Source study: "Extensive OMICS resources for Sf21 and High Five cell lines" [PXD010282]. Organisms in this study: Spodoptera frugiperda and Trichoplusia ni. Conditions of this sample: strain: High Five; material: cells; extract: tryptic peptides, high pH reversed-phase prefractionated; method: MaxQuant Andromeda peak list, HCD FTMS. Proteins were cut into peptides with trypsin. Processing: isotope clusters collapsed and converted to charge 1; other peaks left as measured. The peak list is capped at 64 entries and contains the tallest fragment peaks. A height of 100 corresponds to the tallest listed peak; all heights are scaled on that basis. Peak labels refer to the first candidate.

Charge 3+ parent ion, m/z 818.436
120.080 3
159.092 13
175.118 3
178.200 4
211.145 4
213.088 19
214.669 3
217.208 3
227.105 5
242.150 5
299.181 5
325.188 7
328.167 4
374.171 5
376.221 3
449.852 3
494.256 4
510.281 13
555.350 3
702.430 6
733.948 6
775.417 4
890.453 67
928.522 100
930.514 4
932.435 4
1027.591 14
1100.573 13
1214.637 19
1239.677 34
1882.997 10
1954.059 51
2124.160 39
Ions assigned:
  175.118 y(1)
  702.430 y(6)
  928.522 y(8)
  1027.591 y(9)
  1239.677 y(11)
  299.181 b(3)
  510.281 b(6)
  775.417 b(9)
  890.453 b(10)
  494.256 b(11) 2+
  1100.573 b(12)
  1214.637 b(13)
  211.145 internal PL
  213.088 internal DP
  325.188 internal PLN
  374.171 internal PEF
  120.080 F immonium
Peptide candidates:
1) RAAPGGPPADPLNPDVPEFVPLAR (prob. 0.90)
Modified residues: none; Molecular formula: C111H173N31O32; Calculated monoisotopic mass: 2452.2863 Da; Share of listed intensity explained: 66%; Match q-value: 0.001; Specificity: one end was not made by the enzyme; Order taken from the database: R1-A3, P4-G6, P7-A9, P14-D15, P17-E18, F19-A23